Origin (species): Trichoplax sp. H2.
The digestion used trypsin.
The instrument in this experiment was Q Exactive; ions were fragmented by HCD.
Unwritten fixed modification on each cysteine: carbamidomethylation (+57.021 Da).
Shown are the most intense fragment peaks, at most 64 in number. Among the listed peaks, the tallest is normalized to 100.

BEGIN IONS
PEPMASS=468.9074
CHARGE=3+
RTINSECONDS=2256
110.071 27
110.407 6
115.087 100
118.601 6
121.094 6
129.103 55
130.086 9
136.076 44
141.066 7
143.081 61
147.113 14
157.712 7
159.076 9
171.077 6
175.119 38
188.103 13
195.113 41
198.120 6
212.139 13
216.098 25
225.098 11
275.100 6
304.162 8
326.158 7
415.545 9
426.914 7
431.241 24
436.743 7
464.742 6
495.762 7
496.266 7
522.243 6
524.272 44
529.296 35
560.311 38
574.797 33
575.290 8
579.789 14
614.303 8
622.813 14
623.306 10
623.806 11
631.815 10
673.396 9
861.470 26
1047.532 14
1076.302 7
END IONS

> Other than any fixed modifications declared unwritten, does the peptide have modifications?
No, nothing to report.

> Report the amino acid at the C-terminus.
Residue: arginine (R).

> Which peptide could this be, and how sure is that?
AANTGESTIKQER (prob. 0.99)

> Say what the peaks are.
115.087: a2
143.081: b2
524.272: y9 2+
175.119: y1
560.311: y4
574.797: y10 2+
861.470: y7
216.098: int. NT
431.241: y7 2+
622.813: y11-H2O 2+
1047.532: y9
188.103: int. NT-CO
623.806: y11-NH3 2+ isotope
623.306: y11-NH3 2+
631.815: y11 2+
673.396: y5
159.076: int. TG
304.162: y2
496.266: y8 2+ isotope
495.762: y8 2+
141.066: int. TG-H2O